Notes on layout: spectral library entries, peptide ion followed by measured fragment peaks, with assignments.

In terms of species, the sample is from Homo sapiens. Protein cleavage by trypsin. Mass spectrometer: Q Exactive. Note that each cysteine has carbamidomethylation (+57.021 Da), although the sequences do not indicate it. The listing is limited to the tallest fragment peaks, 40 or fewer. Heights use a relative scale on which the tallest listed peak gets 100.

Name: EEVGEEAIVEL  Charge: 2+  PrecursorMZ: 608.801
120.081 3
132.102 8 y1
171.076 1
171.150 2
185.165 3 internal-IV-28
187.072 7 internal-GE
197.129 15
201.086 2 internal-EA
201.124 11 internal-EV-28
213.161 2 internal-IV
215.139 1
225.124 2
229.119 23 internal-EV
241.082 4 b2-18
243.134 61 y2-18
259.092 9 b2
261.144 6 y2
286.140 3 internal-EVG
298.102 3 internal-GEE-18
312.120 2 internal-EEA-18
314.173 5 internal-EAI
316.115 13 internal-GEE
330.130 6 internal-EEA
340.151 9 b3-18
342.204 3 y3-18
358.162 8 b3
360.213 4 y3
369.139 8
387.153 16 internal-GEEA
397.172 10 b4-18
415.184 17 b4
445.252 9
486.221 17
526.214 23 b5-18
655.261 20 b6-18
689.382 37
726.296 27 b7-18
744.304 100 b7
818.413 65
857.389 37 b8
P(correct): 99%

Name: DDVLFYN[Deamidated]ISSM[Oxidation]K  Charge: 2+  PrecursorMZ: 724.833
120.081 4 imm(F)
136.076 6 imm(Y)
143.118 2
186.087 8
201.123 4
207.076 5
210.025 3
213.159 2
231.061 10 b2
242.151 2
244.165 2
263.139 8
279.134 15
294.148 4 y2
299.059 2
299.172 21
302.134 9 a3
306.160 2
330.130 29 b3
346.177 3
370.140 13
381.181 6 y3
404.214 11 y4-64
441.215 3
443.212 5 b4
466.252 4
468.214 21 y4
512.865 4
537.285 32
552.249 17
581.299 8 y5
632.330 8 y6-64
696.324 19 y6
765.403 33
795.388 57 y7-64
859.388 32 y7
942.458 100 y8-64
979.541 96
1006.455 73 y8
1055.540 69 y9-64
P(correct): 99%

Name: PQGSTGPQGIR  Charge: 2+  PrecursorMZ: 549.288
156.077 1
175.119 1 y1
198.124 1 a2
226.119 4 b2
283.140 1 b3
345.223 1 y3
376.164 2
389.555 1
422.659 1
491.758 5 y10-18(2+)
540.775 2 precursor-17(2+)
572.283 3
627.355 9 y6
728.403 11 y7
872.458 100 y9
983.488 32 y10-17
1000.520 32 y10
P(correct): 99%

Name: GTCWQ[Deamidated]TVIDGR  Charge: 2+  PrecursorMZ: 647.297
133.043 4 imm(C(cam))
175.119 1 y1
201.124 1 internal-TV
212.104 2
232.141 14 y2
273.102 1
301.097 12 b3-18
319.124 9
325.187 2
414.236 3
435.237 1
460.253 13 y4
476.162 4 internal-CWQ[Deamidated]
559.322 14 y5
602.290 4
660.370 67 y6
771.399 23 y7-18
789.411 95 y7
975.492 100 y8
1135.524 20 y9
P(correct): 99%